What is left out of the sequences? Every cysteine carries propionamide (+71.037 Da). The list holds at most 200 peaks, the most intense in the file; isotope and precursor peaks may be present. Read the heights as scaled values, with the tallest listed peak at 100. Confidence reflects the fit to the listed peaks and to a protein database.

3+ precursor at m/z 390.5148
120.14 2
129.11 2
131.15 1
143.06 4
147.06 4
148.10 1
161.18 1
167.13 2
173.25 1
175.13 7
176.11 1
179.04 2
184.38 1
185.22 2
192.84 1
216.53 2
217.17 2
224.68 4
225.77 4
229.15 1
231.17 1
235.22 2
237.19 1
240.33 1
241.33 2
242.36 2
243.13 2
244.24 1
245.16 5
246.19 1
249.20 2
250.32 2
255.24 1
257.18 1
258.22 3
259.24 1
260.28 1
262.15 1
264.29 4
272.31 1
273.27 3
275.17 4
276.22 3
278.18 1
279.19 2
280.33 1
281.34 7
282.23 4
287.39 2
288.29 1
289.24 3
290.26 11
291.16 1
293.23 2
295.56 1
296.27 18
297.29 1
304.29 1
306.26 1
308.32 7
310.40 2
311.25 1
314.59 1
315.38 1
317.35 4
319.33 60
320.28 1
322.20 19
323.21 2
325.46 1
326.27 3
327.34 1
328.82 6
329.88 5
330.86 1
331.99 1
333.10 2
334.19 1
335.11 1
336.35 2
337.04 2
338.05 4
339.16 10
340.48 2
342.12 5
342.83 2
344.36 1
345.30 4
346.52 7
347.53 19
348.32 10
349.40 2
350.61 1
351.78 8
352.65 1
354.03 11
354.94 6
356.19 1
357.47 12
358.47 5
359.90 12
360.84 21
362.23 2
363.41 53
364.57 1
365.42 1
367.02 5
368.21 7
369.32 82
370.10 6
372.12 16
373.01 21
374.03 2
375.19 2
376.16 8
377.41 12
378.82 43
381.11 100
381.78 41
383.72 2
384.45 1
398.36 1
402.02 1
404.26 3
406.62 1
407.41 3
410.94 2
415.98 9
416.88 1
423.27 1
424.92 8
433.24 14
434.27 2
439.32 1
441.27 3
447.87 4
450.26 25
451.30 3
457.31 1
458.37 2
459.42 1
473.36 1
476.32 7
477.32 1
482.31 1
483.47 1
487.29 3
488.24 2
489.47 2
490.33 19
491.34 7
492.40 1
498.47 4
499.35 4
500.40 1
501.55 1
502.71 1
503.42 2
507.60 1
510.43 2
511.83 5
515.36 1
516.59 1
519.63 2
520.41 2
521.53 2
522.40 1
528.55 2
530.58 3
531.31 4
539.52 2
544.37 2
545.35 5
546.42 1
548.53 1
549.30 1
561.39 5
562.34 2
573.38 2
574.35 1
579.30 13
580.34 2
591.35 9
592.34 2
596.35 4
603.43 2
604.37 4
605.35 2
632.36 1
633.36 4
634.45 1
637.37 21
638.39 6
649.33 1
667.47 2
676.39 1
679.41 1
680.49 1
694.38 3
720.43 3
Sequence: M[Oxidation]KSIDEQM[Oxidation]R
Conf.: 99%
Modifications: oxidation on M1 and oxidation on M8 | Theoretical neutral mass: 1168.5216 Da | Precursor mass error: +0.8 ppm | Share of listed intensity explained: 23% | Source protein: Tyrosine--tRNA ligase (tyrS, Q18C40) | Measured neutral mass: 1168.523 Da | Residues the ladder does not order: M1-S3
Assignments:
ion	m/z
y1	175.13
y4++	290.26
b5++	296.27
y2	322.20
y5++	347.53
b6-H2O++	351.78
b6++	360.84
b3	363.41
b3 M+1	364.57
b7-H2O++	415.98
y3-NH3	433.24
y3-NH3 M+1	434.27
y3	450.26
y3 M+1	451.30
b4	476.32
b4 M+1	477.32
y4	579.30
y4 M+1	580.34
b5	591.35
b5 M+1	592.34
y5	694.38
b6	720.43

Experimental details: The sample was prepared from Clostridioides difficile 630. Conditions of this sample: strain: 630Δerm; material: cells; extract: cytosolic protein fraction; medium: brain heart infusion (BHI) complex medium; time: late exponential phase; internal standard: 15N-labelled cells grown on 15N-CDCM. Protease used: trypsin. Setup: LTQ Orbitrap Velos, CID. Fragment m/z values are accurate only to about 0.5.